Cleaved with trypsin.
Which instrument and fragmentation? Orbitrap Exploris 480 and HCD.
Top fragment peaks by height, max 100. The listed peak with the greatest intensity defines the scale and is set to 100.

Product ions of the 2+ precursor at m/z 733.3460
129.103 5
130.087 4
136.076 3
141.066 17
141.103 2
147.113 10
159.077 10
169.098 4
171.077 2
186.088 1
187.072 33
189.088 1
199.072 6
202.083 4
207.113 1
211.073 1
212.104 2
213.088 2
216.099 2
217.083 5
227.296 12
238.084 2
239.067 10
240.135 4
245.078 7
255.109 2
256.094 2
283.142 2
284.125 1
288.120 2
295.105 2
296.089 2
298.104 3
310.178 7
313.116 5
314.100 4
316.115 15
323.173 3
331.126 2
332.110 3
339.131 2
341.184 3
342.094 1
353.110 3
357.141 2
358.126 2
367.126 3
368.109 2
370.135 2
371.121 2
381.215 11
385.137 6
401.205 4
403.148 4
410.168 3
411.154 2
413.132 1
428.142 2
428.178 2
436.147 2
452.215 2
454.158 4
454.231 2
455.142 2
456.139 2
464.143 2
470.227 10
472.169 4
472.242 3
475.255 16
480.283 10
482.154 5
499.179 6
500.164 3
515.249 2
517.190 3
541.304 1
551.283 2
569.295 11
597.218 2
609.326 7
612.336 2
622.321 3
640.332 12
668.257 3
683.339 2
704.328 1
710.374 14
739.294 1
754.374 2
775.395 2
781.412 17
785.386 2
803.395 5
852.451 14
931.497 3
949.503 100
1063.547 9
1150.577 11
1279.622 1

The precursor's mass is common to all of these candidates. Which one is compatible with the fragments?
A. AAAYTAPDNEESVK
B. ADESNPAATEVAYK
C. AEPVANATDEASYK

Answer B: ADESNPAATEVAYK. Matching b and y ions: 1 for A, 17 for B and 3 for C.

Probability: 0.99
Identified fragments: 129.103 y1-H2O; 130.087 y1-NH3; 136.076 immonium Y; 141.103 int PA-CO; 147.113 y1; 159.077 a2; 169.098 int PA; 187.072 b2; 189.088 int ES-CO; 199.072 int ES-H2O; 202.083 int SN; 212.104 int NP; 217.083 int ES; 240.135 int PAA; 245.078 int DE; 283.142 int NPA; 288.120 a3; 298.104 b3-H2O; 310.178 y2; 313.116 int ESN-H2O; 314.100 int DES-H2O; 316.115 b3; 331.126 int ESN; 332.110 int DES; 341.184 int PAAT; 381.215 y3; 385.137 b4-H2O; 401.205 int ATEV; 403.148 b4; 428.178 int ESNP; 470.227 int PAATE; 475.255 y9^2; 480.283 y4; 499.179 b5-H2O; 500.164 b5-NH3; 517.190 b5; 569.295 int PAATEV; 597.218 b6-NH3; 609.326 y5; 668.257 b7-NH3; 710.374 y6; 739.294 b8-NH3; 781.412 y7; 852.451 y8; 931.497 y9-H2O; 949.503 y9; 1063.547 y10; 1150.577 y11; 1279.622 y12